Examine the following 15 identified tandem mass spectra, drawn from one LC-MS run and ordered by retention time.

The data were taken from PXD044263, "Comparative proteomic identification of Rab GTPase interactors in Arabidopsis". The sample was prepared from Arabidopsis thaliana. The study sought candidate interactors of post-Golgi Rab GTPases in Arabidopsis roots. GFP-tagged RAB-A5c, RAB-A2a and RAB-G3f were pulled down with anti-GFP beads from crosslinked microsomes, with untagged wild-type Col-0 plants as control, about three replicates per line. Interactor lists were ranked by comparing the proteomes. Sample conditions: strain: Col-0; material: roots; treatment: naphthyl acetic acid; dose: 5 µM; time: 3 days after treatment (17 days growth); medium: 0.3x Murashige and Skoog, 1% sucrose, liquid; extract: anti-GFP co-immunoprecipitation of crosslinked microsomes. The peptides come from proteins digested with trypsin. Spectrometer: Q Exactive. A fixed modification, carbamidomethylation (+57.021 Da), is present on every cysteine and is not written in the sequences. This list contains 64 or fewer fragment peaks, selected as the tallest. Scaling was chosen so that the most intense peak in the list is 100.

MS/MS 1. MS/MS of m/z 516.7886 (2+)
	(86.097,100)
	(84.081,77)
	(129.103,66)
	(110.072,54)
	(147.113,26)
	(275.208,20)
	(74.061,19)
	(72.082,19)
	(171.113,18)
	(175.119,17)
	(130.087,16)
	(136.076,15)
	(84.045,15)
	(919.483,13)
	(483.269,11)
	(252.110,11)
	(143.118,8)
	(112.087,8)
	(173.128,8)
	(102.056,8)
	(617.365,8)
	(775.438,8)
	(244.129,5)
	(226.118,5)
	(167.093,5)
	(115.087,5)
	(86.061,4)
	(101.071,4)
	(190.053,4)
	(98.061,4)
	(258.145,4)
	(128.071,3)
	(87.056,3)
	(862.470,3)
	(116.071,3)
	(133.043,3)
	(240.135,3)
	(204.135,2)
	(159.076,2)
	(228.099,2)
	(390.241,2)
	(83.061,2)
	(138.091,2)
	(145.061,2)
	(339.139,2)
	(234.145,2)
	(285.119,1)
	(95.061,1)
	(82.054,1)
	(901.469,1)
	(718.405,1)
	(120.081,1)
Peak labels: imm(V) at 72.08, imm(T) at 74.06, imm(K-NH3) at 84.08, imm(L/I) at 86.10, y1-H2O at 129.10, y1-NH3 at 130.09, a2 at 143.12, y1 at 147.11, b2 at 171.11, b3-H2O at 240.14, b3 at 258.15, y2 at 275.21, y3 at 390.24, y6 at 617.37, y7 at 718.41, y8 at 775.44, y9 at 862.47, y10-H2O at 901.47, y10 at 919.48
Best hit: LGSGTVGADKK, very high
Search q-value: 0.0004

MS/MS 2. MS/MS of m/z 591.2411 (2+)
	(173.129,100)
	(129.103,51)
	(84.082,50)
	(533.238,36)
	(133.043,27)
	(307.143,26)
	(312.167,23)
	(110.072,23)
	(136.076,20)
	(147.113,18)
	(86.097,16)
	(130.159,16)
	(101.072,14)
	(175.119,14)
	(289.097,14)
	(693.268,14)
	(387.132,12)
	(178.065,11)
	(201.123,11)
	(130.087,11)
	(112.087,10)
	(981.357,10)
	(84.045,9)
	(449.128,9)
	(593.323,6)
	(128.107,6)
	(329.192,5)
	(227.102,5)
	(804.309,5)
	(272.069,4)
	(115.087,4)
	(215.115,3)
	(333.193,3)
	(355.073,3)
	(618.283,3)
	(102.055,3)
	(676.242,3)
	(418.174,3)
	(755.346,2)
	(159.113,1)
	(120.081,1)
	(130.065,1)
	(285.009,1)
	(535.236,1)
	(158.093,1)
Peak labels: imm(E-H2O) at 84.05, imm(K-NH3) at 84.08, imm(Q) at 101.07, imm(E) at 102.06, y1-H2O at 129.10, y1-NH3 at 130.09, imm(C(cam)) at 133.04, y1 at 147.11, a2 at 173.13, b2 at 201.12, y2 at 307.14, int. CPE at 387.13, y3-H2O at 418.17, int. CQC at 449.13, y4 at 533.24, y5-NH3 at 676.24, y5 at 693.27, y7 at 981.36
Best hit: TVCQCPECK, very high
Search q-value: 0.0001

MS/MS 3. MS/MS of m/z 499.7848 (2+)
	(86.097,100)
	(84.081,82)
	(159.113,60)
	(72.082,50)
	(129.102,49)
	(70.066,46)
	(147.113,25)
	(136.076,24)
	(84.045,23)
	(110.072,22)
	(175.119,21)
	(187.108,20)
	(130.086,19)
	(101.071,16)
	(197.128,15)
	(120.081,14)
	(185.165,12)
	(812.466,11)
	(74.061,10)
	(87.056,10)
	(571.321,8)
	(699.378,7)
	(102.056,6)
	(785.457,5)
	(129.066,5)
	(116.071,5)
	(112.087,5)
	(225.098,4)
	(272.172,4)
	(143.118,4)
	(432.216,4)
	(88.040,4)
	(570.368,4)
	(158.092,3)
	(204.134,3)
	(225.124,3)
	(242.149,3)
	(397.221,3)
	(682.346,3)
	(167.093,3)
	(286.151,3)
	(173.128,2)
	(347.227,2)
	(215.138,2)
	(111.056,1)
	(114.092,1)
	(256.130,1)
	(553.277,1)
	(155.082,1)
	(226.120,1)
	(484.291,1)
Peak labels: imm(V) at 72.08, imm(Q-NH3) at 84.05, imm(K-NH3) at 84.08, imm(L/I) at 86.10, imm(Q) at 101.07, imm(H) at 110.07, y1-H2O at 129.10, y1-NH3 at 130.09, y1 at 147.11, a2 at 159.11, b2 at 187.11, int. SH at 225.10, int. IQ at 242.15, y3 at 347.23, y4 at 484.29, y5 at 571.32, y6-NH3 at 682.35, y6 at 699.38, y7 at 812.47
Best hit: SVIQSHSLK, very high
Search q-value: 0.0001

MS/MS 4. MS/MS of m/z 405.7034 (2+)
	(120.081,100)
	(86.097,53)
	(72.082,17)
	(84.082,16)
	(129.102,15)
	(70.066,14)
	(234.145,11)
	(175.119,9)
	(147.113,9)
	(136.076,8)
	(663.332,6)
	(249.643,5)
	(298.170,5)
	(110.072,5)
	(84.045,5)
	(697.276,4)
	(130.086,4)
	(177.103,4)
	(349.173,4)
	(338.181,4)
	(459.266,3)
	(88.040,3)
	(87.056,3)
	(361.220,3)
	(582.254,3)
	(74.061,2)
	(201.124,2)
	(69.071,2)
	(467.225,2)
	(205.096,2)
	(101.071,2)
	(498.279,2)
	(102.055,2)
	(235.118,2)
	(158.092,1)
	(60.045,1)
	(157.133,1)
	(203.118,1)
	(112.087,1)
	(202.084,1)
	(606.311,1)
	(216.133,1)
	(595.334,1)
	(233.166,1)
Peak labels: imm(S) at 60.05, imm(K-NH3) at 84.08, imm(L/I) at 86.10, imm(D) at 88.04, imm(F) at 120.08, y1-H2O at 129.10, y1-NH3 at 130.09, y1 at 147.11, a2 at 177.10, int. SL at 201.12, int. GGS at 202.08, b2 at 205.10, y2-H2O at 216.13, y2 at 234.15, y3 at 349.17, y6 at 606.31, y7 at 663.33
Best hit: FGGSLDSK, very high
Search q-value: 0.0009

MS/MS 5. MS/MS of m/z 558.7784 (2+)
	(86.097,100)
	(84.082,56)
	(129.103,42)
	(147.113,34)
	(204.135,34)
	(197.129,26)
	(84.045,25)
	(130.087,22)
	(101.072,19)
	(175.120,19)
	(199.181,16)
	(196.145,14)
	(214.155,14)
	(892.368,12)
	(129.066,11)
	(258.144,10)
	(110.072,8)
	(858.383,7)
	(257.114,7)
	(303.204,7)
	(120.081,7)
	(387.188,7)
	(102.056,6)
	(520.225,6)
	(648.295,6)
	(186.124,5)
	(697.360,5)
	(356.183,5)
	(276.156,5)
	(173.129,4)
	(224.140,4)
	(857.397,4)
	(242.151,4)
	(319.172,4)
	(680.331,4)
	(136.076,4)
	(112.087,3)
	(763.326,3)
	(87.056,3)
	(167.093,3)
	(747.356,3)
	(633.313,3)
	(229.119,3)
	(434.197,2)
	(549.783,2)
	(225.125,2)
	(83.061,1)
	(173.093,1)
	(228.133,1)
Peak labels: imm(E-H2O) at 84.05, imm(K-NH3) at 84.08, imm(L/I) at 86.10, imm(N) at 87.06, a1 at 101.07, imm(E) at 102.06, y1-H2O at 129.10, y1-NH3 at 130.09, y1 at 147.11, a2 at 214.16, b2-H2O at 224.14, b2-NH3 at 225.13, int. NL at 228.13, int. LD at 229.12, b2 at 242.15, y2-H2O at 258.14, y2 at 276.16, y3-H2O at 387.19, y4 at 520.23, y5 at 633.31, y6 at 747.36, y7-H2O at 857.40, y7-NH3 at 858.38
Best hit: QIQNLDEEK, very high
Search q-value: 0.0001

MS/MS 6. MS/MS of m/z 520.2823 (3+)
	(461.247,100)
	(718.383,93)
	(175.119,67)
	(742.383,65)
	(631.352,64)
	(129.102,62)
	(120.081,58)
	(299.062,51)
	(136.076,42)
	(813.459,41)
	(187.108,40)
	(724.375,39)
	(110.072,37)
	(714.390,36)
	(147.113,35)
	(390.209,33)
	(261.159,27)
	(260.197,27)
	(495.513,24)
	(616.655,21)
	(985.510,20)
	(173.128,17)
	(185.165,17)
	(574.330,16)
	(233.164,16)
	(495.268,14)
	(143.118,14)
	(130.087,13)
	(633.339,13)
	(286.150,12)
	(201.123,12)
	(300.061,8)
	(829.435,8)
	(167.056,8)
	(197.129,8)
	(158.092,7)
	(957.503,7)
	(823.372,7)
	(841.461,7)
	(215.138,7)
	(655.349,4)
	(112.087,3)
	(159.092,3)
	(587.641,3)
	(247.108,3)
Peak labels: imm(R-NH3) at 112.09, y1-NH3 at 158.09, a2 at 173.13, y1 at 175.12, int. SV at 187.11, b2 at 201.12, y2-NH3 at 286.15, y3 at 390.21, y4 at 461.25, y5 at 574.33, y6 at 631.35, b7 at 655.35, a8 at 714.39, y7 at 718.38, b8-H2O at 724.38, b8 at 742.38, b11 at 985.51
Best hit: LSRPGSGSVSGLASQR, very high
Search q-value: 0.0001

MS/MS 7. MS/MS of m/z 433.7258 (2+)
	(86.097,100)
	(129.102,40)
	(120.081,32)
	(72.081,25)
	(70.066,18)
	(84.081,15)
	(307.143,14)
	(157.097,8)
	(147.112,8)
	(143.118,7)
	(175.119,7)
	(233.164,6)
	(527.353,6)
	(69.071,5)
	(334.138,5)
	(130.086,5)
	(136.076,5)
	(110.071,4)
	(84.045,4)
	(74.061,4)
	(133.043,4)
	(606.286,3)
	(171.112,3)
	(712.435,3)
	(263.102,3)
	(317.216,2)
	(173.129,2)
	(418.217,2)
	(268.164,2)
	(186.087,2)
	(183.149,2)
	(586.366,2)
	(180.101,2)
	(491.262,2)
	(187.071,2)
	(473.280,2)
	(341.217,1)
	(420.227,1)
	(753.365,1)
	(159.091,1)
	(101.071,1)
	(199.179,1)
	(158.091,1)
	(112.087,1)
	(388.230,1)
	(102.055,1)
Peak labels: imm(K-NH3) at 84.08, imm(L/I) at 86.10, imm(F) at 120.08, y1-H2O at 129.10, y1-NH3 at 130.09, imm(C(cam)) at 133.04, y1 at 147.11, int. DA at 187.07, a2 at 233.16, int. FD at 263.10, y2 at 307.14, int. FDA at 334.14, y3 at 420.23, y4 at 491.26, y5 at 606.29, y6 at 753.37
Best hit: IFDALCK, very high
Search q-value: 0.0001

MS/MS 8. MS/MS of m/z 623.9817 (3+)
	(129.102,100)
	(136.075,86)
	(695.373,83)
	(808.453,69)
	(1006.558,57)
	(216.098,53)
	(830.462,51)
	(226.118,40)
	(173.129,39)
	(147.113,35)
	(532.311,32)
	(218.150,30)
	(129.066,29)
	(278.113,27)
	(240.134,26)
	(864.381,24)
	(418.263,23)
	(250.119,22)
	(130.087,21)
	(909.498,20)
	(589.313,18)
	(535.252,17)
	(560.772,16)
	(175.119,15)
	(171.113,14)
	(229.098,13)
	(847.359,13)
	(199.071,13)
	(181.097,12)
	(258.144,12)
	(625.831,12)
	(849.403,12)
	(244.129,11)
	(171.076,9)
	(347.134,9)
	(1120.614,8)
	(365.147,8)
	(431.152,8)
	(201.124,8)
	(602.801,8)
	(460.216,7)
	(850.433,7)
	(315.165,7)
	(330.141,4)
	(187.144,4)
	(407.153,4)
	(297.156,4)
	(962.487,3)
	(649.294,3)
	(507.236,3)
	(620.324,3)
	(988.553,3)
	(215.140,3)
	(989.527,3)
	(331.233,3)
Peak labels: y1-H2O at 129.10, y1-NH3 at 130.09, imm(Y) at 136.08, y1 at 147.11, int. TL-CO at 187.14, b2-NH3 at 199.07, y2-NH3 at 201.12, int. TL at 215.14, b2 at 216.10, y2 at 218.15, int. NY-CO at 250.12, y5-NH3++ at 258.14, int. NY at 278.11, int. NSL-H2O at 297.16, int. NSL at 315.17, b3 at 330.14, y3 at 331.23, int. YNS-H2O at 347.13, int. YNS at 365.15, int. NYE at 407.15, y4 at 418.26, y5 at 532.31, int. NYEK at 535.25, y6 at 695.37, y7 at 808.45, b7-NH3 at 847.36, b7 at 864.38, y8 at 909.50, y9-H2O at 988.55, y9-NH3 at 989.53, y9 at 1006.56, y10 at 1120.61
Best hit: TNNYEKNPTLYNSLAK, very high
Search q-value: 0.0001

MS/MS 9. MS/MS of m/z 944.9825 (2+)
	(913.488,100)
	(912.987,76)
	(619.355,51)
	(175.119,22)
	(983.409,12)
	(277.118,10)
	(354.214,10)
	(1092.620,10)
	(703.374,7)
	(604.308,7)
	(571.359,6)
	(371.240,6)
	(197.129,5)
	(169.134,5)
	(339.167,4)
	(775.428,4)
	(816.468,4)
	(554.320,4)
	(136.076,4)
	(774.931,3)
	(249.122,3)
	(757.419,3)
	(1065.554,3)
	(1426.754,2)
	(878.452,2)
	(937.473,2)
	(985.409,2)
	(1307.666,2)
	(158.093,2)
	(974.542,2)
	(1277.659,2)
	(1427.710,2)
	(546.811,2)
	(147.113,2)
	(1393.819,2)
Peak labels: y1-NH3 at 158.09, y1 at 175.12, a2 at 249.12, b2 at 277.12, y3-NH3 at 354.21, y3 at 371.24, y10-NH3++ at 546.81, y5 at 571.36, y12++ at 619.36, y7 at 757.42, precursor-CH4SO++ at 912.99, precursor-CH4SO++ iso1 at 913.49, y10-NH3 at 1092.62
Best hit: FELM(ox)DGAPVRGESIPVR, high
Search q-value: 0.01 | Source protein: Vacuolar protein sorting-associated protein 26A (VPS26A, Q9FJD0)

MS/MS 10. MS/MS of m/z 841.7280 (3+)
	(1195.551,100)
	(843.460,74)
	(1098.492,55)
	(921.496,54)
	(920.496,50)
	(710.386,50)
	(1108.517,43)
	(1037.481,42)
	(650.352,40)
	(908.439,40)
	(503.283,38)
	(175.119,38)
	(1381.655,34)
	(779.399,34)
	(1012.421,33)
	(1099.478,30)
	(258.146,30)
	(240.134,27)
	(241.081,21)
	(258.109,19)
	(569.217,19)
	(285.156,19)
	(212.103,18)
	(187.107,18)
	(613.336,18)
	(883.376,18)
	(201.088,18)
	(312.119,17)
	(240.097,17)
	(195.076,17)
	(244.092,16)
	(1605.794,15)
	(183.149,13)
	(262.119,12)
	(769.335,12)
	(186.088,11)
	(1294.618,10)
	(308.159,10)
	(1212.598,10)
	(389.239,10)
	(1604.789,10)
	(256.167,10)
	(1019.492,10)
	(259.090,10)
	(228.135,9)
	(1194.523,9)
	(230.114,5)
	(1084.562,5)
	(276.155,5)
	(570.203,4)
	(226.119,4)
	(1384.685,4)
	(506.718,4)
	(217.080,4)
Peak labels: int. AN at 186.09, int. SV at 187.11, int. EA at 201.09, int. NI at 228.14, a2 at 230.11, b2-H2O at 240.10, b2-NH3 at 241.08, int. NE at 244.09, b2 at 258.11, y2-H2O at 258.15, int. FN at 262.12, y2 at 276.16, b3-NH3 at 312.12, y3 at 389.24, y4 at 503.28, b9-NH3++ at 506.72, b5-H2O at 569.22, b5-NH3 at 570.20, y5 at 650.35, b7-NH3 at 769.34, y6 at 779.40, b8-NH3 at 883.38, y7 at 908.44, b9-NH3 at 1012.42, y8 at 1037.48, y9 at 1108.52, y10 at 1195.55, y11 at 1294.62, y12 at 1381.66
Best hit: QEAEEKANEISVSAEEEFNIEK, very high
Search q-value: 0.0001 | Source protein: V-type proton ATPase subunit E1 (VHA-E1, Q39258)

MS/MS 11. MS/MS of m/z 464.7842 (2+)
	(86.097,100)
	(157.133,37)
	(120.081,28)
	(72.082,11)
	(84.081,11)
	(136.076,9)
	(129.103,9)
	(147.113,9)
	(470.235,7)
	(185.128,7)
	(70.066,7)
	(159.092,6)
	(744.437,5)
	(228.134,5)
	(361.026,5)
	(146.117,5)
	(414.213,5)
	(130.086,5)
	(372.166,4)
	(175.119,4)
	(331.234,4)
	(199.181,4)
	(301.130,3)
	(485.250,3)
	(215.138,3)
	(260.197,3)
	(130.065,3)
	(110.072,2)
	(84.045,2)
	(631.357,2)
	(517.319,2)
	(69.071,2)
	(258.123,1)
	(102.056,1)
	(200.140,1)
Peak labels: imm(K-NH3) at 84.08, imm(L/I) at 86.10, y1-H2O at 129.10, y1-NH3 at 130.09, y1 at 147.11, a2 at 157.13, imm(W) at 159.09, b2 at 185.13, int. LN-CO at 200.14, int. LN at 228.13, int. WA at 258.12, y2 at 260.20, int. NW at 301.13, y3 at 331.23, int. NWA at 372.17, int. LNW at 414.21, int. LNWA at 485.25, y5 at 631.36, y6 at 744.44
Best hit: AILNWAIK, very high
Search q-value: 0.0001

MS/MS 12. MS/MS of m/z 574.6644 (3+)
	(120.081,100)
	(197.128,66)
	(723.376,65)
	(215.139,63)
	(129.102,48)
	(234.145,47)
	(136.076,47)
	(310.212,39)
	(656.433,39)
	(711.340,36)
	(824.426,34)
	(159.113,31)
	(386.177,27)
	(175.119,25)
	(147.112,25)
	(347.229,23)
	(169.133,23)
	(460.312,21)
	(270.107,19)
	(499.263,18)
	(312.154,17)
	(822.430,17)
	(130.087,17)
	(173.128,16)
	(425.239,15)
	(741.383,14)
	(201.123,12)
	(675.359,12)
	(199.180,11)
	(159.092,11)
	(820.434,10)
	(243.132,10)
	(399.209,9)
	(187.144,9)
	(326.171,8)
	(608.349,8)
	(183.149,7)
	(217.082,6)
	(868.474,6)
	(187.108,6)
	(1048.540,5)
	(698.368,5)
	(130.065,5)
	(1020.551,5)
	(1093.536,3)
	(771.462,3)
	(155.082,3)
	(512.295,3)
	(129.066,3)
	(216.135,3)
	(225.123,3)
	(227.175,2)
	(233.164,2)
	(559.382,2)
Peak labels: y1-H2O at 129.10, y1-NH3 at 130.09, y1 at 147.11, a2 at 215.14, y2-H2O at 216.14, b2-H2O at 225.12, y2 at 234.15, b2 at 243.13, int. PVL at 310.21, int. DPV at 312.15, int. DPL at 326.17, y3 at 347.23, int. NRD at 386.18, int. LDPV at 425.24, y4 at 460.31, int. INRD at 499.26, y5 at 559.38, b5-H2O at 608.35, y6 at 656.43, b6-H2O at 723.38, b6 at 741.38, y7 at 771.46, b7-H2O at 820.43, b9-H2O at 1048.54
Best hit: ELINRDPLDPVLISK, very high
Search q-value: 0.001

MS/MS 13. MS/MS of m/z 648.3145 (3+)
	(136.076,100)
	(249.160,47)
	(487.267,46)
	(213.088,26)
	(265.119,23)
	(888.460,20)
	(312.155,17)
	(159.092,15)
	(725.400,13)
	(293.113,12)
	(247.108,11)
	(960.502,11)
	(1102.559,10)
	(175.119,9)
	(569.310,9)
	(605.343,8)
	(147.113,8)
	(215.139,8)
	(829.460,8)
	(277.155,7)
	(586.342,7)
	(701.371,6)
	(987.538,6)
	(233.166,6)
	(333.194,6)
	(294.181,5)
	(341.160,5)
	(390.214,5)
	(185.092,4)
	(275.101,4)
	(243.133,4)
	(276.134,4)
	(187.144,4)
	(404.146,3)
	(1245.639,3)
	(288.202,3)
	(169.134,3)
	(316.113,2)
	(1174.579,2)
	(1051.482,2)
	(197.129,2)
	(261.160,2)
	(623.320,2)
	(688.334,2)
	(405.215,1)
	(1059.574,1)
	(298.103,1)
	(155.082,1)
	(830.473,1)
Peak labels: imm(Y) at 136.08, y1 at 147.11, int. PG at 155.08, imm(W) at 159.09, int. VP-CO at 169.13, int. VP at 197.13, int. LE-CO at 215.14, int. LE at 243.13, a2 at 249.16, int. EY-CO at 265.12, int. EY-H2O at 275.10, b2 at 277.16, int. EY at 293.11, int. EAD-H2O at 298.10, int. DVP at 312.16, int. EAD at 316.11, y2 at 333.19, int. PGW at 341.16, y3 at 390.21, y4 at 487.27, y5-NH3 at 569.31, y5 at 586.34, y11++ at 623.32, y6 at 701.37, y7 at 829.46, y8 at 960.50, y9 at 1059.57, y11 at 1245.64
Best hit: YLEYEADVMKDVPGWK, very high
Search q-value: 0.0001

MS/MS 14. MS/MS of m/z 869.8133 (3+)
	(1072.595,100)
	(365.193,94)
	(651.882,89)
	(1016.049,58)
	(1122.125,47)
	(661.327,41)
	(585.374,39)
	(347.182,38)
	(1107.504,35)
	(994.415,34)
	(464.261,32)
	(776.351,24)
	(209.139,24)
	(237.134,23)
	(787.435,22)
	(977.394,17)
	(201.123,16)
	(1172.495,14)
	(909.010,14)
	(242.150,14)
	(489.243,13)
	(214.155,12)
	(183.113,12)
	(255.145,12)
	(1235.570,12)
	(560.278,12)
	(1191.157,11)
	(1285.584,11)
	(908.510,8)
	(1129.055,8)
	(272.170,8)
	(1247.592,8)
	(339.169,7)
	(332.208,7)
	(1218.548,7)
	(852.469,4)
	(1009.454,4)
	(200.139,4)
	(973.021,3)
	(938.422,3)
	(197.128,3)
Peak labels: int. LS-H2O at 183.11, a2 at 200.14, int. LS at 201.12, int. HV-CO at 209.14, int. QL-CO at 214.16, int. HV at 237.13, int. QL at 242.15, y2-NH3 at 255.15, y2 at 272.17, b3-H2O at 347.18, b3 at 365.19, b4 at 464.26, y5 at 585.37, y11++ at 651.88, y14++ at 787.44, y16++ at 908.51, y16++ iso1 at 909.01, y18++ at 1016.05, y19++ at 1072.60, y20++ at 1122.13
Best hit: NLHVLSQLEGVDLGIYRDTVLPR, high
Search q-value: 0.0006

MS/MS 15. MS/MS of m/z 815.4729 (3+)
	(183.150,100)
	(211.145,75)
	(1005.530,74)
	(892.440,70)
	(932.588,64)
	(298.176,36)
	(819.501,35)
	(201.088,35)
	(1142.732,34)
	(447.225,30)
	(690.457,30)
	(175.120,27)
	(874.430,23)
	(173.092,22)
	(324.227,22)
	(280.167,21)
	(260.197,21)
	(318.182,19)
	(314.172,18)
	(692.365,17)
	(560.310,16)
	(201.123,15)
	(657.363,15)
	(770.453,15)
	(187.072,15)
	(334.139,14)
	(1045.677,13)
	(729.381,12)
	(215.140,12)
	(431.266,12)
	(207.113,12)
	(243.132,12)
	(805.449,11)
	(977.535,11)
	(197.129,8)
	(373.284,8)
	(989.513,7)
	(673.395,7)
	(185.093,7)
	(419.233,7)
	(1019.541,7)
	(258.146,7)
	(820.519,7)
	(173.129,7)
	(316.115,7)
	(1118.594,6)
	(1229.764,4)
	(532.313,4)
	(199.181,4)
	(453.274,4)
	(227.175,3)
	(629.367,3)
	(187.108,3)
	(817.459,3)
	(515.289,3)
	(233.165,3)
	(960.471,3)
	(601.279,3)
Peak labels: a2 at 173.09, int. LS-CO at 173.13, int. IP-CO at 183.15, int. SP at 185.09, int. EG at 187.07, int. IL-CO at 199.18, b2 at 201.09, int. LS at 201.12, int. IP at 211.15, int. IL at 227.18, y2 at 260.20, int. PLS-H2O at 280.17, int. PLS at 298.18, b3 at 314.17, int. GFI at 318.18, int. IPL at 324.23, int. EGF at 334.14, y3 at 373.28, int. GFII at 431.27, int. LEGF at 447.23, int. PILE at 453.27, b6 at 601.28, int. PILEGF at 657.36, y6 at 690.46, b7 at 729.38, y7 at 819.50, b8-H2O at 874.43, b8 at 892.44, y8 at 932.59, a9 at 977.54, b9 at 1005.53, y9 at 1045.68, y10 at 1142.73, y11 at 1229.76
Best hit: AELATDKYIPLSPILEGFIILK, very high
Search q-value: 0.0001 | Source protein: 26S proteasome non-ATPase regulatory subunit 2 homolog A (RPN1A, Q9SIV2)